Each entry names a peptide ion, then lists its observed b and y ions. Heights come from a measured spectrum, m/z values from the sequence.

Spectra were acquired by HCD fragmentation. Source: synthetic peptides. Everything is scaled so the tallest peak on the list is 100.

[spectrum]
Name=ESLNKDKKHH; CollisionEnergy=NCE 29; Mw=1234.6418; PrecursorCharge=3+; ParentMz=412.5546
664.353/6 [y5]
553.807/12 [y9(2+)]
549.326/4 [y4]
540.793/12 [b9(2+)]
510.291/17 [y8(2+)]
453.749/23 [y7(2+)]
421.231/9 [y3]
396.727/10 [y6(2+)]
332.680/3 [y5(2+)]
293.136/7 [y2]
275.166/31 [y4(2+)]
217.082/2 [b2]
156.077/100 [y1]

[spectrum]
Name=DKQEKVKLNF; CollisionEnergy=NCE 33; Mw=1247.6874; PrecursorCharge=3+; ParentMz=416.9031
969.573/1 [b8]
856.489/2 [b7]
748.472/2 [y6]
728.394/6 [b6]
629.325/6 [b5]
620.377/12 [y5]
567.338/6 [y9(2+)]
542.311/11 [b9(2+)]
521.308/13 [y4]
503.290/5 [y8(2+)]
501.230/13 [b4]
485.290/34 [b8(2+)]
428.748/12 [b7(2+)]
393.213/3 [y3]
374.739/3 [y6(2+)]
372.188/15 [b3]
364.701/6 [b6(2+)]
315.166/2 [b5(2+)]
280.129/12 [y2]
261.158/2 [y4(2+)]
244.129/25 [b2]
166.086/100 [y1]

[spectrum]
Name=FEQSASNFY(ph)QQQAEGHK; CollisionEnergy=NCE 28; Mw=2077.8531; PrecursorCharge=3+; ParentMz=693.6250
1587.659/2 [y13]
1516.622/6 [y12]
1429.590/4 [y11]
1315.547/14 [y10]
1168.478/35 [y9]
966.400/7 [y16(2+)]
925.449/30 [y8]
911.389/8 [b8]
901.878/19 [y15(2+)]
837.849/78 [y14(2+)]
797.390/31 [y7]
794.333/40 [y13(2+)]
764.321/6 [b7]
758.814/62 [y12(2+)]
715.298/30 [y11(2+)]
669.331/34 [y6]
658.277/35 [y10(2+)]
650.278/6 [b6]
584.743/16 [y9(2+)]
563.246/4 [b5]
541.273/51 [y5]
492.209/7 [b4]
470.236/25 [y4]
463.228/2 [y8(2+)]
405.177/22 [b3]
341.193/35 [y3]
284.172/10 [y2]
277.118/100 [b2]
147.113/11 [y1]

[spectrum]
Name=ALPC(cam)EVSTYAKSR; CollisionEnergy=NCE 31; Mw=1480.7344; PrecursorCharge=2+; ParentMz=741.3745
1297.620/9 [y11]
1200.568/5 [y10]
1040.537/9 [y9]
911.495/7 [y8]
812.426/11 [y7]
725.394/3 [y6]
705.856/3 [y12(2+)]
649.314/100 [y11(2+)]
624.346/2 [y5]
600.788/7 [y10(2+)]
461.283/2 [y4]
262.151/1 [y2]
185.128/2 [b2]

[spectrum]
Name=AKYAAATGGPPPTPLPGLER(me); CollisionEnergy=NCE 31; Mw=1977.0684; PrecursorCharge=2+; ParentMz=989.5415
1615.880/5 [y17]
1544.843/11 [y16]
1473.806/32 [y15]
1402.769/43 [y14]
1393.747/4 [b15]
1301.721/57 [y13]
1244.700/38 [y12]
1187.678/100 [y11]
1183.611/3 [b13]
1090.625/34 [y10]
993.573/14 [y9]
888.457/5 [b10]
795.472/25 [y7]
791.405/30 [b9]
734.383/8 [b8]
677.362/15 [b7]
594.343/26 [y11(2+)]
585.336/27 [y5]
576.314/14 [b6]
545.816/3 [y10(2+)]
505.277/16 [b5]
434.240/13 [b4]
363.203/5 [b3]
200.139/5 [b2]
189.135/11 [y1]

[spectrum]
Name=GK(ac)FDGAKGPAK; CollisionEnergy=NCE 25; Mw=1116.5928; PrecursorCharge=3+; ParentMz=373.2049
743.405/13 [y8]
628.378/20 [y7]
571.356/2 [y6]
530.793/3 [y10(2+)]
500.319/6 [y5]
445.740/100 [y9(2+)]
375.203/2 [b3]
314.692/22 [y7(2+)]
286.182/1 [y6(2+)]
250.663/3 [y5(2+)]
228.134/23 [b2]
218.150/2 [y2]
147.113/10 [y1]

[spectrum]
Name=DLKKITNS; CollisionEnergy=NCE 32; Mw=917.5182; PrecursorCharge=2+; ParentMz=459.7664
699.440/28 [b6]
690.414/100 [y6]
598.392/24 [b5]
562.320/50 [y5]
485.308/10 [b4]
434.225/7 [y4]
407.245/17 [b7(2+)]
402.253/61 [y7(2+)]
357.213/5 [b3]
350.224/9 [b6(2+)]
345.711/16 [y6(2+)]
321.140/12 [y3]
229.118/25 [b2]
220.093/29 [y2]
106.050/27 [y1]

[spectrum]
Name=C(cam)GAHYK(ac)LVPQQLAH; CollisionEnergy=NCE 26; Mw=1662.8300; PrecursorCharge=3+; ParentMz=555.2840
971.477/24 [b8]
872.408/59 [b7]
792.436/4 [y7]
759.324/26 [b6]
693.368/100 [y6]
596.315/3 [y5]
589.219/2 [b5]
486.242/7 [b8(2+)]
468.257/5 [y4]
436.708/37 [b7(2+)]
426.155/2 [b4]
396.722/4 [y7(2+)]
380.166/37 [b6(2+)]
347.188/58 [y6(2+)]
340.198/2 [y3]
227.114/1 [y2]
156.077/5 [y1]